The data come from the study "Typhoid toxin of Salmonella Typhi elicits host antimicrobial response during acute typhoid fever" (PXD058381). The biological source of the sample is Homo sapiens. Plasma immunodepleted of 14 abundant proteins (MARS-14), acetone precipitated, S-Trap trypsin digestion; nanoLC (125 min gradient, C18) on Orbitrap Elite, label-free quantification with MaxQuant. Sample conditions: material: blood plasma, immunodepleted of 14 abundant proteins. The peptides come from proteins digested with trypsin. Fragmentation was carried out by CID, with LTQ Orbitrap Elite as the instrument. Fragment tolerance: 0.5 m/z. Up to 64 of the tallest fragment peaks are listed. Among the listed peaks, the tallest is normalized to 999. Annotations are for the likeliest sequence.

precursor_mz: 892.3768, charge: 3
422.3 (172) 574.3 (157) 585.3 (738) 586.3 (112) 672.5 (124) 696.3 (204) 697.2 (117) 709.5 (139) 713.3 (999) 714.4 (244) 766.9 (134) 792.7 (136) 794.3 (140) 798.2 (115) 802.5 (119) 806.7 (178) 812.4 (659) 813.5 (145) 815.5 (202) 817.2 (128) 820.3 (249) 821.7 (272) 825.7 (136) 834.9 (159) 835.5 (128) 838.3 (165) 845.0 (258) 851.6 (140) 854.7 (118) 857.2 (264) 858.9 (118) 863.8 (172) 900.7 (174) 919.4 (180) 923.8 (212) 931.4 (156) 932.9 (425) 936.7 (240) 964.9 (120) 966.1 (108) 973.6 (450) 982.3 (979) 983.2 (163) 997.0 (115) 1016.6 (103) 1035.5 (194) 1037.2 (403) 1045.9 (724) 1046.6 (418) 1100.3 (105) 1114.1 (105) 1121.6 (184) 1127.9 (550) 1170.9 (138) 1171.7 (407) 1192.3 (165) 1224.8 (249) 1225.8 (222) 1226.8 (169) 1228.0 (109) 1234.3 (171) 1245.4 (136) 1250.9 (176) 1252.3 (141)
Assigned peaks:
| m/z | ion |
|---|---|
| 422.3 | y3+ +SC[+57.0215]R |
| 585.3 | y4+ +Y |
| 713.3 | y5+ +Q |
| 812.4 | y6+ +V |
| 1046.6 | y8+ +YA |
| 574.3 | y9++ +T |
| 821.7 | y13++ |
| 820.3 | b7+ |
| 919.4 | b8+ +V |
| 815.5 | b14++ |
| 932.9 | b16++ +YA |
| 982.3 | b17++ +V |
| 1045.9 | b18++ +Q |
| 1127.9 | b19++ +Y |
| 1170.9 | b20++ +S |
| 1037.2 | b18-H2O++ |
| 586.3 | y4+ 13C |
| 714.4 | y5+ 13C |
| 813.5 | y6+ 13C |
Candidates, best first: {"GND[-18.0106]DHWIVDTDYDTYAVQYSC[+57.0215]R": "less likely, 25%", "GNDD[-18.0106]HWIVDTDYDTYAVQYSC[+57.0215]R": "less likely, 25%", "GNDDHWIVD[-18.0106]TDYDTYAVQYSC[+57.0215]R": "less likely, 15%", "GNDDHWIVDTDYD[-18.0106]TYAVQYSC[+57.0215]R": "less likely, 10%", "something else": "less likely, 25%"}
Too few site-determining ions to place the modification firmly.
Observed mass: 2674.109 Da